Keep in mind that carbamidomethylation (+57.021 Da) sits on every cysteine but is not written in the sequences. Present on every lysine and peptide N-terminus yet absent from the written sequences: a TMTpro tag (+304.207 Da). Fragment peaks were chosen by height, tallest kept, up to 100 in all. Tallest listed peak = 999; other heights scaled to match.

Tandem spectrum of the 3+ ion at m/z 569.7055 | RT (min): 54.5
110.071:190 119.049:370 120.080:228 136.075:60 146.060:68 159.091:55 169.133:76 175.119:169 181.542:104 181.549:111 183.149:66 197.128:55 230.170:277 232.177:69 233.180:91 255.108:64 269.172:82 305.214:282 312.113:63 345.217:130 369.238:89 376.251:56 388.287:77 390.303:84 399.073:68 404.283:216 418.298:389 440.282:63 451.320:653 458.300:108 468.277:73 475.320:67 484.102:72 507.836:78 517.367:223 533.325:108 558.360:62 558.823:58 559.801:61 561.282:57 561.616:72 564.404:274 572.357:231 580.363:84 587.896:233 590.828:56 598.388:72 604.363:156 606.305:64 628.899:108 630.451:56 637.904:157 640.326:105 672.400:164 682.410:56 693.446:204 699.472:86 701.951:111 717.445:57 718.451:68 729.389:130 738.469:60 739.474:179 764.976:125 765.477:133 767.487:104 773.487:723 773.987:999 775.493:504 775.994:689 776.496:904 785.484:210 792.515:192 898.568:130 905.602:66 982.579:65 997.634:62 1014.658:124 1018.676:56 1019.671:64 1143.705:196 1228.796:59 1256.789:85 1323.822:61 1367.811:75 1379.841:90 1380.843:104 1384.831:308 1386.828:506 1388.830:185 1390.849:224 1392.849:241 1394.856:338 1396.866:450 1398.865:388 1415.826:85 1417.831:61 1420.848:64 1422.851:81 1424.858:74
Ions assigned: 451.320 = y1, 564.404 = y2, 693.446 = y3, 792.515 = y4, 905.602 = y5, 1018.676 = y6, 587.896 = y7 2+, 418.298 = b1, 533.325 = b2, 345.217 = b3 2+, 458.300 = b5 2+, 1014.658 = b6, 507.836 = b6 2+, 1143.705 = b7, 572.357 = b7 2+, 1256.789 = b8, 628.899 = b8 2+, 775.493 = y4-NH3, 672.400 = b3-NH3, 785.484 = b4-NH3, 898.568 = b5-NH3, 997.634 = b6-NH3, 390.303 = a1, 1228.796 = a8, 305.214 = tag ion, 1019.671 = y6 isotope
Best hit: IDRLIVELK
Probability: 99%
Alternatives: none in contention
Molecular formula: C66[13C]14H141N15[15N]4O20
Calculated monoisotopic mass: 1706.0951 Da
Error: -0.3 ppm
Intensity explained: 28%
Cleavages seen: 8 of 8
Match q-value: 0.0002
Species: Mus musculus
Precursor neutral mass: 1706.095 Da
Residues whose order the peaks leave open: none

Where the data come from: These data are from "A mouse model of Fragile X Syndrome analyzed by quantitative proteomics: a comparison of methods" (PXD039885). This sample is of Mus musculus origin. Recorded for this sample: material: cerebellum; tmt mix: wild type and Fmr1 knockout. Proteolysis: trypsin. Fragmentation was carried out by HCD, with Orbitrap Eclipse as the instrument.